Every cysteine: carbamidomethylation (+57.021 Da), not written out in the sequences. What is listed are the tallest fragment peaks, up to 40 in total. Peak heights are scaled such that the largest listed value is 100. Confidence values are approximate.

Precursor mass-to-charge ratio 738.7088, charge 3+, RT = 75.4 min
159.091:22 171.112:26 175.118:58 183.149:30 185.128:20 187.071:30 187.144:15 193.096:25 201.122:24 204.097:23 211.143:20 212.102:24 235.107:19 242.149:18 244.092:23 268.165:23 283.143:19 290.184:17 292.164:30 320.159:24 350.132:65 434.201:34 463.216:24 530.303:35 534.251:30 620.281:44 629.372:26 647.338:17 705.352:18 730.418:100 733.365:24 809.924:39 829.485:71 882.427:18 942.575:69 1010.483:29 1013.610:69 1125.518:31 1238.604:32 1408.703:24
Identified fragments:
  175.118 y1
  882.427 y7
  1010.483 y9
  1125.518 y10
  1238.604 y11
  1408.703 y13
  809.924 y15^2
  171.112 b2
  434.201 y3-NH3
  290.184 a3
  244.092 DGA internal
  268.165 PLG internal
Suggested sequence: LGFYDPLGLLDGASESKFER 0.90
Modifications: none; Intensity explained: 27%; Bond coverage: 8 of 19; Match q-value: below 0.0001; Source protein: Uncharacterized protein (PTTT1_LOCUS15334, A0A8J9T9Z0); Position in protein: 1-20; Observed mass: 2213.105 Da; Residues the ladder does not order: L1-G2, F3-D5, P6-L7, G8-L9, G12-A13, S14-E19

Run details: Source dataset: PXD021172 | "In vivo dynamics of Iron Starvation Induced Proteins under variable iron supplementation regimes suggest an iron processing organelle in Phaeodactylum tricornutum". This sample is of Phaeodactylum tricornutum origin. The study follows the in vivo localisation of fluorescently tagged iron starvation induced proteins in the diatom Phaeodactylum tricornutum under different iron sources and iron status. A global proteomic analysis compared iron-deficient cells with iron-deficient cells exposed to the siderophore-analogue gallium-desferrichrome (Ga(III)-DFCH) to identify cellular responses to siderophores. Experimental condition: material: cells. The digest was prepared with trypsin. Tandem mass spectra were obtained on Q Exactive Plus.